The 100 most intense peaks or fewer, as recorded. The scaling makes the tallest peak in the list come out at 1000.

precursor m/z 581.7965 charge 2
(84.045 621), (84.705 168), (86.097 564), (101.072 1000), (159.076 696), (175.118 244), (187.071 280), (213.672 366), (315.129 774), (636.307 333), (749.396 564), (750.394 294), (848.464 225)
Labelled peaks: imm(Q) at 101.072; b3+ at 315.129; a2+ at 159.076; imm(E-H2O) at 84.045; imm(L/I) at 86.097; y6+ at 749.396; y5+ at 636.307; y6+ 13C at 750.394; b2+ at 187.071; y1+ at 175.118; y7+ at 848.464
Top hit: DAQVIAENFR
Conf.: firm, 99%
Formula: C50H79N15O17
Calculated monoisotopic mass: 1161.5778 Da
Matched intensity: 91%
Residues whose order the peaks leave open: D1-A2, A6-F9

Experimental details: The digest was prepared with trypsin. MS/MS acquired on Q Exactive HF.